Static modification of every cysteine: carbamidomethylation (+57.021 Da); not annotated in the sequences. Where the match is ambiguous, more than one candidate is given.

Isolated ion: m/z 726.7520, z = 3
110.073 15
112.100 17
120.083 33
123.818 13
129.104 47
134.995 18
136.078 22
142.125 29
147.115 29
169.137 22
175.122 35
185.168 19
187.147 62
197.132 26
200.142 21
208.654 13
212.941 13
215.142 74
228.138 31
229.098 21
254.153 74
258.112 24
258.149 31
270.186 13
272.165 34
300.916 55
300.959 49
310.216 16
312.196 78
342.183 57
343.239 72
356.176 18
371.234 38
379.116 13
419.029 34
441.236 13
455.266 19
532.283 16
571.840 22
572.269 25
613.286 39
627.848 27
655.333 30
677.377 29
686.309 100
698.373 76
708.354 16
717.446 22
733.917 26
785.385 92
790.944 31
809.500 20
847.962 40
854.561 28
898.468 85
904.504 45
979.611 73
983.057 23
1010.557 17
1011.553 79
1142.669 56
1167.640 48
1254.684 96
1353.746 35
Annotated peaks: Imm-H = 110.073, y1 = 175.122, a2 = 187.147, b2-H2O = 197.132, int(LN-CO) = 200.142, b2 = 215.142, int(LN) = 228.138, int(NN) = 229.098, b3-H2O = 254.153, int(TGV) = 258.149, int(GVL) = 270.186, b3 = 272.165, int(LNN) = 342.183, a4 = 343.239, b4 = 371.234, int(LNNL) = 455.266, y4 = 572.269, y11++ = 627.848, y12++ = 677.377, y5 = 686.309, y13++ = 733.917, y6 = 785.385, y14++ = 790.944, y15++ = 847.962, y7 = 898.468, y16++ = 904.504, y8 = 1011.553, y10 = 1167.640, y11 = 1254.684, y12 = 1353.746
Top hit: LTGVLNNLVSGVLLVNMEHR, probability 0.99
Modified residues: none; Elemental formula: C95H164N28O28S; Calculated monoisotopic mass: 2177.1991 Da; Intensity explained: 58%; Cleavages seen: 15 of 19; From protein: histidine kinase (BTBSAS_70073, A0A1D2LG12); Species: Brochothrix thermosphacta; Precursor neutral mass: 2177.234 Da; Order not shown by the fragments: L1-T2, G11-V12, M17-H19

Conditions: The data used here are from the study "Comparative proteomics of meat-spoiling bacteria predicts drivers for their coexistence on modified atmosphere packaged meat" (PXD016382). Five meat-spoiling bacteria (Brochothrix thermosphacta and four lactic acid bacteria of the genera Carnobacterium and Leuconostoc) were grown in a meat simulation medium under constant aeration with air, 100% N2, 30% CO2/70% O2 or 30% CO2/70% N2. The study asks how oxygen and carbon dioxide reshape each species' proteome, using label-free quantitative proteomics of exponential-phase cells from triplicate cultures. Conditions of this sample: material: bacterial cells; medium: meat simulation medium; time: exponential growth phase. The protease used was trypsin. Fragmentation was carried out by HCD, with Q Exactive HF-X as the instrument.